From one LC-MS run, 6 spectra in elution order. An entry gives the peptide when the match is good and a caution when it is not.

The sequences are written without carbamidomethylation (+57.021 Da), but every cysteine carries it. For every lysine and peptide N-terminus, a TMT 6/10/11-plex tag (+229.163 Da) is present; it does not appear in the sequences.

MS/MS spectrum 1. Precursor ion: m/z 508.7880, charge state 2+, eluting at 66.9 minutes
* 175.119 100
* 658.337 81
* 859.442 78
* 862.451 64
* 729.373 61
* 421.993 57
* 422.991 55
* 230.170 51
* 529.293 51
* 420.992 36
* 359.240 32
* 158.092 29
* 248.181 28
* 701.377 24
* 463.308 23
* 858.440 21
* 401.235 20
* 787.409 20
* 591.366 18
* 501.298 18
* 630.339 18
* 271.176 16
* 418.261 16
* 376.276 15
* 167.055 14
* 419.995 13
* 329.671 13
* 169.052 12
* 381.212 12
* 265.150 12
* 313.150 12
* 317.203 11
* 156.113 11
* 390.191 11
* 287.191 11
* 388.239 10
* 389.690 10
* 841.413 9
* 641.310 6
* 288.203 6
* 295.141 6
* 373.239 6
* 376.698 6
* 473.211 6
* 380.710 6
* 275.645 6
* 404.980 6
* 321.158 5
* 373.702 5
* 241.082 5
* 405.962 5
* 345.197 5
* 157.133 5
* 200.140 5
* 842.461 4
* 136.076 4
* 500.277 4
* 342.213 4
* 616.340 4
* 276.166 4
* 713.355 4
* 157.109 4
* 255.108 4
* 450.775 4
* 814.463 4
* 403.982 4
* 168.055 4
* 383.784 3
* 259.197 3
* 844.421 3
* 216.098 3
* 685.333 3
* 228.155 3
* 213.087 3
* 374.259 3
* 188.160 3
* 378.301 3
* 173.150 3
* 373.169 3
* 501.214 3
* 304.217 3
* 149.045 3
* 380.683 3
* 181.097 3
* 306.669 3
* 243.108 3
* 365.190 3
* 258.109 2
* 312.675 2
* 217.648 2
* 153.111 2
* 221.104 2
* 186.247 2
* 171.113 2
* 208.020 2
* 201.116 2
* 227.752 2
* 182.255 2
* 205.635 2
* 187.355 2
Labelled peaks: y1+ (175.119) | b4+ (658.337) | b5+ (729.373) | tag ion (230.170) | b3+ (529.293) | y3+ (359.240) | y1-NH3+ (158.092) | a5+ (701.377) | b2+ (401.235) | a3+ (501.298) | a4+ (630.339) | y2-NH3+ (271.176) | b1+ (287.191) | b4-NH3+ (641.310) | y2+ (288.203) | a2+ (373.239) | b6+ (842.461) | precursor-NH3++ (500.277) | y3-NH3+ (342.213) | y5+ (616.340) | y6-NH3+ (713.355) | y1-H2O+ (157.109) | a6+ (814.463) | a1+ (259.197)
Proposed peptide: GNQQ(+0.98)ALR
ID confidence: almost certain, 99%
PTMs: deamidation on Q4; Chemical formula: C39[13C]4H74N13[15N]O14; Mass error: +0.1 ppm; Share of listed intensity explained: 43%; Source protein: V-type proton ATPase 116 kDa subunit a 3 (TCIRG1, Q13488); Location: 113-119

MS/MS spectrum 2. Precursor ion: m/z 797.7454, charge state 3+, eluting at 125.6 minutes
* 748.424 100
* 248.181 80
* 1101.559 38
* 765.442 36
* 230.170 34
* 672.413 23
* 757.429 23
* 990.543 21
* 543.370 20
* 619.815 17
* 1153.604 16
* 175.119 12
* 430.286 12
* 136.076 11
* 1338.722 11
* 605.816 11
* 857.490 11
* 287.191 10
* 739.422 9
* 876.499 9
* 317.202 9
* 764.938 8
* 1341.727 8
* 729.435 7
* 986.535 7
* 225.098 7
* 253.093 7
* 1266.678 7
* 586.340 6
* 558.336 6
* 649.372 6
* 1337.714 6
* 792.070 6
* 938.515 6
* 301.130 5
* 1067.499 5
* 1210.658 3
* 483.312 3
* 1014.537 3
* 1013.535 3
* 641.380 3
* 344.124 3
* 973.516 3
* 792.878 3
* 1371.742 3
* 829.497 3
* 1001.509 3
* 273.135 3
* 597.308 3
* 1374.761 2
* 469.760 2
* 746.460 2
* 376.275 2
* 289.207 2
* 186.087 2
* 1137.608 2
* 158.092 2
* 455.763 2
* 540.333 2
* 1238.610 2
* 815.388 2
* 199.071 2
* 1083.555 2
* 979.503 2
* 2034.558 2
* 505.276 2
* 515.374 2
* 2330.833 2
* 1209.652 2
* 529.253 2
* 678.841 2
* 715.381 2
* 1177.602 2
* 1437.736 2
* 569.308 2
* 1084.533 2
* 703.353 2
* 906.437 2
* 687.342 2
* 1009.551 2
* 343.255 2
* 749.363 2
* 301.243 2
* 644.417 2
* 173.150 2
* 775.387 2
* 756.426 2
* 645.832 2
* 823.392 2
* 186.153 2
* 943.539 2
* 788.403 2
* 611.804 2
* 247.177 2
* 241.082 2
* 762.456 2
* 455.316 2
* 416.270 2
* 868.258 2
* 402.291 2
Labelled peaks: b8+ (1101.559) | tag ion (230.170) | b4+ (672.413) | y7+ (990.543) | b3+ (543.370) | b9++ (619.815) | y8+ (1153.604) | b2+ (430.286) | immonium Y (136.076) | b6+ (857.490) | y6+ (876.499) | b1+ (317.202) | b5+ (729.435) | b7+ (986.535) | y4+ (649.372) | precursor-NH3+++ (792.070) | y7-NH3+ (973.516) | a6+ (829.497) | y1+ (376.275) | a1+ (289.207) | b9+ (1238.610) | b12++ (815.388) | b8-H2O+ (1083.555) | a3+ (515.374) | b8-NH3+ (1084.533) | y10++ (703.353) | b11-H2O++ (749.363) | a4+ (644.417) | y9++ (645.832) | y12-NH3++ (823.392) | y5+ (762.456) | a2+ (402.291)
Proposed peptide: SLLEGQEDHYNNLS(+27.99)ASK
ID confidence: about even, 45%
Other contenders: SLLEGQEDHYNNLSAS(+27.99)K (about even, 40%)
Source protein: Keratin, type I cytoskeletal 19 (KRT19, P08727); Location: 382-398

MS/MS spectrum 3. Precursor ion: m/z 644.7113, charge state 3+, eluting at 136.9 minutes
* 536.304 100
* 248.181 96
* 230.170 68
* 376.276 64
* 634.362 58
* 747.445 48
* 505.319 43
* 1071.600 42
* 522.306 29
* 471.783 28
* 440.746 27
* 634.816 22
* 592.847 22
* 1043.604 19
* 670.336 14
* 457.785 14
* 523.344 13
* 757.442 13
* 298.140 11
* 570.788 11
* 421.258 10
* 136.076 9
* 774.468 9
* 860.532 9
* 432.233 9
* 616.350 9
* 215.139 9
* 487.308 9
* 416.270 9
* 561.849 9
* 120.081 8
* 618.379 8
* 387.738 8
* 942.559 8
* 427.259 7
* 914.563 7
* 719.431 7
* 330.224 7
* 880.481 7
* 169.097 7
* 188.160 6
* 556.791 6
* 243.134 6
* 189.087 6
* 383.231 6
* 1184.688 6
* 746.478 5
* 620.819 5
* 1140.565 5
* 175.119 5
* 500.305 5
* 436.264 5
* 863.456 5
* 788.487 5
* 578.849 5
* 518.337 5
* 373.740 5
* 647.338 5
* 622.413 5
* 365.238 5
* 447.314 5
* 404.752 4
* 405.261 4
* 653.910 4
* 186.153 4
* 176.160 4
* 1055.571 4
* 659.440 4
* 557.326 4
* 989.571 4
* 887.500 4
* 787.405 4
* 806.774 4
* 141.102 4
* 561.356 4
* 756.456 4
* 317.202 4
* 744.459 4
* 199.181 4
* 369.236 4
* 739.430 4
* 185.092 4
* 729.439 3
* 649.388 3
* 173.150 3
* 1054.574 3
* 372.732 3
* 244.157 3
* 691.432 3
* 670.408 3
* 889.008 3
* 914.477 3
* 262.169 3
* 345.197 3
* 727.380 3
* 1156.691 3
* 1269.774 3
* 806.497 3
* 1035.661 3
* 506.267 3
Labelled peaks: b8++ (536.304) | tag ion (230.170) | y1+ (376.276) | y3+ (634.362) | y4+ (747.445) | y2+ (505.319) | b8+ (1071.600) | b7++ (471.783) | b9++ (592.847) | a8+ (1043.604) | b5-NH3+ (757.442) | int PAE (298.140) | b5+ (774.468) | y5+ (860.532) | y3-H2O+ (616.350) | int EI-CO (215.139) | y2-H2O+ (487.308) | b5++ (387.738) | b7+ (942.559) | b6-H2O++ (427.259) | a7+ (914.563) | int PA (169.097) | int EI (243.134) | int TS (189.087) | b9+ (1184.688) | a5+ (746.478) | b6++ (436.264) | b8-NH3+ isotope (1055.571) | b3-NH3+ (557.326) | y6+ (989.571) | int PA-CO (141.102) | b5-H2O+ (756.456) | int SP (185.092) | y4-H2O+ (729.439) | b10++ (649.388) | b8-NH3+ (1054.574) | y2-H2O++ (244.157) | b4-NH3+ (670.408) | a9+ (1156.691)
Proposed peptide: RTSLSPAEILEEK via the M+1 peak
ID confidence: almost certain, 99%
PTMs: only the fixed ones; Chemical formula: C79[13C]8H149N19[15N]2O27; Share of listed intensity explained: 58%; Source protein: BICD family-like cargo adapter 2 (BICDL2, A1A5D9); Location: 347-359

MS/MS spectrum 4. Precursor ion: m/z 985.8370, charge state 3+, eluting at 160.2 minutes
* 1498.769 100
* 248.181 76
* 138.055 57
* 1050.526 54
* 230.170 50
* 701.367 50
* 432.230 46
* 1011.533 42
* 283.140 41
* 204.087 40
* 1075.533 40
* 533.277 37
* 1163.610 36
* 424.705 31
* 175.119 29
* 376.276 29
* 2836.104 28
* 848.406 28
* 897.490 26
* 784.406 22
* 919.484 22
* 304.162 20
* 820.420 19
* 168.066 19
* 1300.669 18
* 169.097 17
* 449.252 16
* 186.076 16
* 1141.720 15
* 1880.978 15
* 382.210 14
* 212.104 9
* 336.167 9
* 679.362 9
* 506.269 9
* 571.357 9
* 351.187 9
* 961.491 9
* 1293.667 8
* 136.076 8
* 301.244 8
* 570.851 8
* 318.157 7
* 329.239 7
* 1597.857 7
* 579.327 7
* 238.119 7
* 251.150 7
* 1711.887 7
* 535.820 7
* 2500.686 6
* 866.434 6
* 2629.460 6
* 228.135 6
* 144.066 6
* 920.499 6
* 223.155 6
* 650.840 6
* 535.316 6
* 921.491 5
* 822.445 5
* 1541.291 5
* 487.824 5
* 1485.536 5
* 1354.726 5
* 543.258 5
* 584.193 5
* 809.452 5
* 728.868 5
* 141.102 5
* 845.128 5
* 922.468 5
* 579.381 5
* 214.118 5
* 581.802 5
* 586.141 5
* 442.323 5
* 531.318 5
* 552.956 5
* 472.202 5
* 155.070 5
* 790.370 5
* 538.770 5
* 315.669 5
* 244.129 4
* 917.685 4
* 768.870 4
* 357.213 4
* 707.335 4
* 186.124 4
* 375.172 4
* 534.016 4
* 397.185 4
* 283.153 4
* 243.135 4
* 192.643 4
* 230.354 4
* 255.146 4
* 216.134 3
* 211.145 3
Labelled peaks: y12+ (1498.769) | y8+ (1050.526) | tag ion (230.170) | b5+ (701.367) | b2+ (432.230) | b8-CH4SO+ (1011.533) | int NPA (283.140) | b8+ (1075.533) | b3+ (533.277) | y9+ (1163.610) | y1+ (175.119) | b6+ (848.406) | b7-CH4SO+ (897.490) | b6-CH4SO+ (784.406) | y7+ (919.484) | y6+ (820.420) | y10+ (1300.669) | int PTHL (449.252) | int PANV (382.210) | int PTH (336.167) | int PTHLMV (679.362) | b7+ (961.491) | b11-CH4SO+ (1293.667) | int PTH-H2O (318.157) | y13+ (1597.857) | y14+ (1711.887) | y10++ (650.840) | int PAM(+15.99)LN (543.258) | y5+ (707.335) | int M(+15.99)LN (375.172) | int NPAN (397.185)
Proposed peptide: SDTPAM(+15.99)LNPANVPTHLMVLCCVLR via the M+1 peak
ID confidence: almost certain, 99%
PTMs: oxidation on M6; Chemical formula: C123[13C]4H213N34[15N]O37S4; Share of listed intensity explained: 53%; Source protein: Constitutive coactivator of PPAR-gamma-like protein 1 (FAM120A, Q9NZB2); Location: 697-720

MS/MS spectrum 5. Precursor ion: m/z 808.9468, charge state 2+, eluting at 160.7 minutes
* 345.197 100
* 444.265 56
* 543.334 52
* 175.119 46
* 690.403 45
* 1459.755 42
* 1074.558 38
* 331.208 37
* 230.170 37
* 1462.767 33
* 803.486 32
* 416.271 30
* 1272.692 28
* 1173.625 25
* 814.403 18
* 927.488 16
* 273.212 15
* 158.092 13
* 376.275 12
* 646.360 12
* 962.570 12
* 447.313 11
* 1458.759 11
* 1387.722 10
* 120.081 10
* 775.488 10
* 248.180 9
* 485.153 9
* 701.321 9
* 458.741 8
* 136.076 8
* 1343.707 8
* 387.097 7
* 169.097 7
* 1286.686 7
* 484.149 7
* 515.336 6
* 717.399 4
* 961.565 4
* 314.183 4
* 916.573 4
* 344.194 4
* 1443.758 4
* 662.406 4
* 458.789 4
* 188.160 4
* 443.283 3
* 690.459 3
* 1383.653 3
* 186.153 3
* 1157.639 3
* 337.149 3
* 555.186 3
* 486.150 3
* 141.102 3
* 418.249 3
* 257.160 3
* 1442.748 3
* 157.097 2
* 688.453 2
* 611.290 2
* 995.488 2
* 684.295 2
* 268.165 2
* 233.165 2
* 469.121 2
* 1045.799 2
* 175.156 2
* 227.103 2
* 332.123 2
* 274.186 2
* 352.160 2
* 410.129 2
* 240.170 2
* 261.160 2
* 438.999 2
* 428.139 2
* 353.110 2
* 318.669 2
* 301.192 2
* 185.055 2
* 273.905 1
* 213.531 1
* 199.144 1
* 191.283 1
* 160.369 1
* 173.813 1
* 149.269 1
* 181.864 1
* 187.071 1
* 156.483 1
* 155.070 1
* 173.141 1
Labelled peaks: b1+ (345.197) | b2+ (444.265) | b3+ (543.334) | y1+ (175.119) | b4+ (690.403) | y10+ (1074.558) | y3+ (331.208) | tag ion (230.170) | b5+ (803.486) | a2+ (416.271) | y12+ (1272.692) | y11+ (1173.625) | y8+ (814.403) | y9+ (927.488) | y1-NH3+ (158.092) | immonium F (120.081) | a5+ (775.488) | y7+ (701.321) | b11+ (1343.707) | b10+ (1286.686) | a3+ (515.336) | y3-NH3+ (314.183) | b6+ (916.573) | a4+ (662.406) | b9+ (1157.639) | y2-NH3+ (257.160) | int GV (157.097) | y7-NH3+ (684.295) | int FL-CO (233.165) | y2+ (274.186) | int FL (261.160) | int VV (199.144) | int EG (187.071)
Proposed peptide: DVVFLLD(-18.01)GSEGVR
ID confidence: about even, 55%
Other contenders: DVVFLLDGS(-18.01)EGVR (less likely, 25%); DVVFLLDGSE(-18.01)GVR (less likely, 10%)
Source protein: Collagen alpha-3(VI) chain (COL6A3, P12111); Location: 1029-1041

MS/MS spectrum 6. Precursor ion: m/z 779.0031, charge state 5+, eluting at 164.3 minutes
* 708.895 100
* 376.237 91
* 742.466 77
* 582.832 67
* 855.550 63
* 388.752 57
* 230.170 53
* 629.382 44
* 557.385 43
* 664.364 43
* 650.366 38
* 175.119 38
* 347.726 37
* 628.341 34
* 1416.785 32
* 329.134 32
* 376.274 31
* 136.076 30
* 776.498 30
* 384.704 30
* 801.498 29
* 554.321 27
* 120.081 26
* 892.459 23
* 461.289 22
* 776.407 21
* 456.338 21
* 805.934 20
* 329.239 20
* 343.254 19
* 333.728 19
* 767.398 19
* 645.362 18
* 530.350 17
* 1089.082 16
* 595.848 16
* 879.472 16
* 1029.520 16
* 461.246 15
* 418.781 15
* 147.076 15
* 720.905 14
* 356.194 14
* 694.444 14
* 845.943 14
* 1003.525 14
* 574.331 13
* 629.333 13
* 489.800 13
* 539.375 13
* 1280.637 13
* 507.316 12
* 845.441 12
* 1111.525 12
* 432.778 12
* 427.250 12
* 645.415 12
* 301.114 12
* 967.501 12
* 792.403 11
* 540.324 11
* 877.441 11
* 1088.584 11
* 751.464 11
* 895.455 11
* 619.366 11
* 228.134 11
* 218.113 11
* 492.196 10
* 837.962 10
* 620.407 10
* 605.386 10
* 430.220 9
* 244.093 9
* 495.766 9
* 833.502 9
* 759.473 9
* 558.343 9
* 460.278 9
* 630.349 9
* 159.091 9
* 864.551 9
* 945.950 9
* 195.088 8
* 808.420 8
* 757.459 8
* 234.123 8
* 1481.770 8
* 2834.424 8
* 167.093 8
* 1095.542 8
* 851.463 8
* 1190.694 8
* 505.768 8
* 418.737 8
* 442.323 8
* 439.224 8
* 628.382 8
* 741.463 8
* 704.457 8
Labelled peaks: y9++ (708.895) | b5++ (376.237) | b10++ (582.832) | y4++ (388.752) | tag ion (230.170) | b3+ (557.385) | b11++ (664.364) | b4++ (347.726) | y9+ (1416.785) | y1+ (376.274) | immonium Y (136.076) | y4+ (776.498) | b9++ (554.321) | immonium F (120.081) | b7++ (461.289) | b2+ (456.338) | y11++ (805.934) | b1+ (343.254) | y7++ (595.848) | y12++ (879.472) | y15++ (1029.520) | b12++ (720.905) | b4+ (694.444) | b8++ (489.800) | b3-H2O+ (539.375) | b6++ (432.778) | int GNE (301.114) | b5+ (751.464) | int LN (228.134) | int NE (244.093) | y4-NH3+ (759.473) | immonium W (159.091) | b6+ (864.551) | int HG (195.088) | int HG-CO (167.093) | b14++ (851.463) | y7+ (1190.694)
Proposed peptide: LITHGLGGEGYLNFMGNEFGHPEWLDFPRK via the M+1 peak
ID confidence: highly likely, 95%
PTMs: only the fixed ones; Chemical formula: C175[13C]8H267N43[15N]2O47S; Share of listed intensity explained: 49%; Source protein: 1,4-alpha-glucan-branching enzyme (GBE1, Q04446); Location: 525-554

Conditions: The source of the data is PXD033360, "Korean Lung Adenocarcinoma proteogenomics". The specimen is from Homo sapiens. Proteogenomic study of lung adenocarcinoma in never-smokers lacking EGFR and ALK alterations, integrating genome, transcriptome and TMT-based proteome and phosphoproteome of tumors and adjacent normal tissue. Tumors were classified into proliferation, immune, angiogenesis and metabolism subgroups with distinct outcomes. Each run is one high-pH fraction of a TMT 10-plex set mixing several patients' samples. Experimental condition: material: lung tissue; clinical group: never-smoker lung adenocarcinoma without EGFR or ALK alteration; extract: tryptic peptides, high-pH reversed-phase fraction, global proteome; fraction: 10. Protein digestion was performed with trypsin. Fragmentation was carried out by HCD, with Q Exactive as the instrument.